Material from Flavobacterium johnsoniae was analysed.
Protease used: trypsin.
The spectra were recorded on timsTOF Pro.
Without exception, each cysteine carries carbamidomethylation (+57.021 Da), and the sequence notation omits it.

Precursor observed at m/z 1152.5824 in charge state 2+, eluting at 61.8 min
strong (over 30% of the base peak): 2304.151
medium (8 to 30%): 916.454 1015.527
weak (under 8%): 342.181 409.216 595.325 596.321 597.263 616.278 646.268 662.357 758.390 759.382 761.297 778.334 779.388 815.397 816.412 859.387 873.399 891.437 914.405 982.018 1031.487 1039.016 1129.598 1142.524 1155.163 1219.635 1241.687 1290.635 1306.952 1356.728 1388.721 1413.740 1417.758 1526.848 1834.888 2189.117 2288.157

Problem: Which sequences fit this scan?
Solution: {"NINDSAYLGDLLVTGYSVFSR": "firm"}

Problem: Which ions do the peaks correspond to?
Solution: 342.181 is b3, 409.216 is y3, 595.325 is y5, 597.263 is b6-H2O, 758.390 is y6, 761.297 is b7-NH3, 778.334 is b7, 815.397 is y7, 873.399 is b8-H2O, 891.437 is b8, 916.454 is y8, 982.018 is y18++, 1015.527 is y9, 1039.016 is y19++, 1241.687 is y11, 1356.728 is y12, 1388.721 is b13, 1413.740 is y13, 1526.848 is y14, 2304.151 is parent

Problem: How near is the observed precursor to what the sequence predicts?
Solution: Calculated m/z 1152.5790 implies an error of +3.0 ppm.

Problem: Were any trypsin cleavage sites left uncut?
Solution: Missed cleavages: none.